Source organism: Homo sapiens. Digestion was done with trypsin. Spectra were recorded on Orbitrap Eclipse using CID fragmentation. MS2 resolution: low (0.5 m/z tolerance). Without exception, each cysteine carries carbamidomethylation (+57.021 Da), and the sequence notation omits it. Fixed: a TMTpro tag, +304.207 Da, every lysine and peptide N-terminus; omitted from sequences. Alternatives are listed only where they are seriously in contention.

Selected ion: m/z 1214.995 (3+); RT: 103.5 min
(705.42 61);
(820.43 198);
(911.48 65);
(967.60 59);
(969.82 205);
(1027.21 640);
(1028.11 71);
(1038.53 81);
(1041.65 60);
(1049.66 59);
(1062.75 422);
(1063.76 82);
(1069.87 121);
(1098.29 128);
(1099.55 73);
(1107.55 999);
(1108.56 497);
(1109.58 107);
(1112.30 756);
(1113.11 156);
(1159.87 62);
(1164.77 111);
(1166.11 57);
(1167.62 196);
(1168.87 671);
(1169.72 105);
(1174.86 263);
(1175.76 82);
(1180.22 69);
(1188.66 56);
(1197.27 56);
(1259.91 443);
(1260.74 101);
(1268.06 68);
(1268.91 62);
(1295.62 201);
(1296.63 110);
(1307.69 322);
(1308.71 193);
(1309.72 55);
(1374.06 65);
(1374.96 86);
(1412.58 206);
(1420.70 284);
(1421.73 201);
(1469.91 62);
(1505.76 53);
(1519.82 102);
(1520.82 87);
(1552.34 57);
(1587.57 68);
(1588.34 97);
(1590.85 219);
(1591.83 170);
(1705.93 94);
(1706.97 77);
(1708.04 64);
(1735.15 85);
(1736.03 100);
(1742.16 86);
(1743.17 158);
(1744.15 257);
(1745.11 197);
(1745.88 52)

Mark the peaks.
y7: 911.48
y9 +PV: 1107.55
y11 +TV: 1307.69
y12 +I: 1420.70
y13 +V: 1519.82
y14 +A: 1590.85
y15 +D: 1705.93
y16 2+ +K: 1069.87
y18 2+ +PI: 1174.86
y22 2+: 1412.58
y23 2+ +D: 1469.91
b4: 705.42
b5 +D: 820.43
b6 +F: 967.60
b7 +A: 1038.53
b8 +E: 1167.62
b9 +Q: 1295.62
b11 +PI: 1505.76
b12 2+ +K: 969.82
b13 2+ +D: 1027.21
b14 2+ +A: 1062.75
b15 2+ +V: 1112.30
b16 2+ +I: 1168.87
b26 2+: 1735.15
y10-H2O: 1188.66
b16-H2O 2+: 1159.87
b18-H2O 2+: 1259.91
y9 M+1: 1108.56
b9 M+1: 1296.63
y11 M+1: 1308.71
y12 M+1: 1421.73
y13 M+1: 1520.82
y14 M+1: 1591.83
y15 M+1: 1706.97

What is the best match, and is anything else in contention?
SLAEDFAEQPIKDAVITVPVFFNQAER 99%

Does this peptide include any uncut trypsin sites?
Cleavage was missed after K12, for a total of 1.

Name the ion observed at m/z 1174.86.
At m/z 1174.86 the ion is y18 2+, which denotes the last 18 residues (PIKDAVITVPVFFNQAER), charge 2+.